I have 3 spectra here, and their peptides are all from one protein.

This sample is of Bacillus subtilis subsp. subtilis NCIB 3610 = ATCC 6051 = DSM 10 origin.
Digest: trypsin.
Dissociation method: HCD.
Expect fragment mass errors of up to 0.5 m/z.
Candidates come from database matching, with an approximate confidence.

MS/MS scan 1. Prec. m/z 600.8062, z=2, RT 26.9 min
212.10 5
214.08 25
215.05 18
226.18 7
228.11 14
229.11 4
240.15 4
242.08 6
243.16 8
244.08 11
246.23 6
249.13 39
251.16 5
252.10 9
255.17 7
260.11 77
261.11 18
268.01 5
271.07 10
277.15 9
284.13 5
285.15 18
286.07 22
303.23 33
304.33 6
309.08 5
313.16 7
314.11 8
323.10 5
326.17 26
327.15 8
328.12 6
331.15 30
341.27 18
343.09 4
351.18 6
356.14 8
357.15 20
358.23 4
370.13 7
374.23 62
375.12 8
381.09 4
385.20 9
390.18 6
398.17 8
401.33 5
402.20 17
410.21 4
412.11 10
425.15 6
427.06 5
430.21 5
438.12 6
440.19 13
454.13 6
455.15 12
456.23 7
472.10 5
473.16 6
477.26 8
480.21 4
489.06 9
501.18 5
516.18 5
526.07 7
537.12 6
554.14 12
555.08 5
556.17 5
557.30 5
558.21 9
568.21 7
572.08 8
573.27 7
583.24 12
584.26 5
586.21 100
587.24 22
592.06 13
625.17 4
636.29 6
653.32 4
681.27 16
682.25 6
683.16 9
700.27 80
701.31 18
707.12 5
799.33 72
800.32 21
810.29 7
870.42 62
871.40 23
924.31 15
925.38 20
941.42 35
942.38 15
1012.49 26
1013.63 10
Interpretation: GMAAAVNPDAGVK, 99%
Fragment ions:
228.11  y2-H2O
242.08  b3-H2O
246.23  y2
260.11  b3
285.15  y3-H2O
303.23  y3
313.16  b4-H2O
331.15  b4
356.14  y4-H2O
357.15  y4-NH3
358.23  y4-NH3 isotope
374.23  y4
375.12  y4 isotope
402.20  b5
501.18  b6
568.21  y6-H2O
586.21  y6
587.24  y6 isotope
700.27  y7
701.31  y7 isotope
799.33  y8
800.32  y8 isotope
810.29  b9-NH3
870.42  y9
871.40  y9 isotope
941.42  y10
942.38  y10 isotope
1012.49  y11
1013.63  y11 isotope

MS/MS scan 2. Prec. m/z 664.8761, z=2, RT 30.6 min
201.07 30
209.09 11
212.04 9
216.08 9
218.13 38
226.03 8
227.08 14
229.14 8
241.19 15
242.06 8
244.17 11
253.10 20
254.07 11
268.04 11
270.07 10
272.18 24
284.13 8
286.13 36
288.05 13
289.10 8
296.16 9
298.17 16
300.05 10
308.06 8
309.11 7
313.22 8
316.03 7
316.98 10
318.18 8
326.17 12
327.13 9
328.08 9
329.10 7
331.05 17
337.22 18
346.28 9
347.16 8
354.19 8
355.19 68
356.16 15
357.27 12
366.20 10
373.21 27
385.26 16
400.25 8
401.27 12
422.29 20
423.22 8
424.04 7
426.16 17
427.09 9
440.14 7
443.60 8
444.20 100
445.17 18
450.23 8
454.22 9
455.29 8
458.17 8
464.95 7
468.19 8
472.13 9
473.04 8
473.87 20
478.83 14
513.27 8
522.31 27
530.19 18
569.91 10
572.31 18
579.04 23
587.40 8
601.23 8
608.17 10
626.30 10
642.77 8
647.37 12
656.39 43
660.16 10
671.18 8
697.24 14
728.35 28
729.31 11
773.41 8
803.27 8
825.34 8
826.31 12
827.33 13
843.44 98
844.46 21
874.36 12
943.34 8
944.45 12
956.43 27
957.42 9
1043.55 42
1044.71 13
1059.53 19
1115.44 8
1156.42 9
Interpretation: TALSIDGVKPEAK, 99%
Fragment ions:
201.07  y2-NH3
218.13  y2
268.04  b3-H2O
286.13  b3
347.16  y3
355.19  b4-H2O
356.16  b4-H2O isotope
373.21  b4
422.29  y8^2
426.16  y4-H2O
444.20  y4
445.17  y4 isotope
458.17  a5
468.19  b5-H2O
478.83  y9^2
522.31  y10^2
572.31  y5
579.04  y11^2
601.23  b6
728.35  y7
729.31  y7 isotope
825.34  y8-H2O
843.44  y8
844.46  y8 isotope
956.43  y9
957.42  y9 isotope
1043.55  y10
1044.71  y10 isotope

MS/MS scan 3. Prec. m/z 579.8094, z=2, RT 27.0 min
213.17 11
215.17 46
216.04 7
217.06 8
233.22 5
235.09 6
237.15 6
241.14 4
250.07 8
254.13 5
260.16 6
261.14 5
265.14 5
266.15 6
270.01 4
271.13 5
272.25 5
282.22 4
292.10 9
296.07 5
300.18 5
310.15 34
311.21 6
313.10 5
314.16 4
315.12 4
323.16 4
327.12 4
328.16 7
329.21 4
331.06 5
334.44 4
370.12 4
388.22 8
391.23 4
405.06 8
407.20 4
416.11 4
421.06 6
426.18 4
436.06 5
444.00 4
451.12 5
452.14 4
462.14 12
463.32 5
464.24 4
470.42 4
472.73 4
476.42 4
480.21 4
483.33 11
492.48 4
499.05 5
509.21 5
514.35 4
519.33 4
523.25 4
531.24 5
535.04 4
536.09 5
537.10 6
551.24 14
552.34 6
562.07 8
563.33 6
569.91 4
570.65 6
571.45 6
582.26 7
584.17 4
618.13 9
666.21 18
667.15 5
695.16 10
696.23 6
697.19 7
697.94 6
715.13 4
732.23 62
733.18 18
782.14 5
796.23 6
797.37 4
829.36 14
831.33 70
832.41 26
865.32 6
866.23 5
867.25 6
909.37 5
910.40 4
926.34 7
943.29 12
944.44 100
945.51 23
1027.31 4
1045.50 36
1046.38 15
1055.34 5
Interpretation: ITLVNRPDSSG, 99%
Fragment ions:
215.17  b2
250.07  y3
300.18  a3
328.16  b3
462.14  y5
463.32  y5 isotope
618.13  y6
732.23  y7
733.18  y7 isotope
831.33  y8
832.41  y8 isotope
944.44  y9
945.51  y9 isotope
1045.50  y10
1046.38  y10 isotope

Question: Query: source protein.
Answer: Phosphate-binding protein PstS (pstS, P46338).

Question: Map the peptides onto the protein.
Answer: GMAAAVNPDAGVK (122-134), ITLVNRPDSSG (162-172), TALSIDGVKPEAK (224-236).

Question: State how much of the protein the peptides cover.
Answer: That is 37 of 300 residues, so 12%.